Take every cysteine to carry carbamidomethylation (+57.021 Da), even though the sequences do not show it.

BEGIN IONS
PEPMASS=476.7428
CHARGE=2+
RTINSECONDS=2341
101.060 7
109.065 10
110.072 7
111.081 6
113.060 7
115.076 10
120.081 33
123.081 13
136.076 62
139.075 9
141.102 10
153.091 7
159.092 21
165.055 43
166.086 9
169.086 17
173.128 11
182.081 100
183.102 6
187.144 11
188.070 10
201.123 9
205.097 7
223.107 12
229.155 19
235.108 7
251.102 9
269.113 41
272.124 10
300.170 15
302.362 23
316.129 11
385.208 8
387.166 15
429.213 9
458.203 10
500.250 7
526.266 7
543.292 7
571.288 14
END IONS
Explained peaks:
  182.081 y1
  269.113 y2
  300.170 b2
  429.213 b3
  500.250 b4
  571.288 b5
  251.102 y2-H2O
  543.292 a5
  173.128 internal-LS-CO
  201.123 internal-LS
  272.124 internal-EAA
  316.129 internal-WE
  385.208 internal-EAAL
  387.166 internal-WEA
  458.203 internal-WEAA
  136.076 imm Y
  159.092 imm W
Plausible peptides: {"IWEAALSY": "99%"}
Mods: none
Share of listed intensity explained: 55%
Bonds covered: 6 of 7
Neutral mass: 951.471 Da
Cleavage: one end was not made by the enzyme

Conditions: Sample from Legionella pneumophila. The proteins had been digested by trypsin. Fragmentation was carried out by HCD, with Q Exactive as the instrument.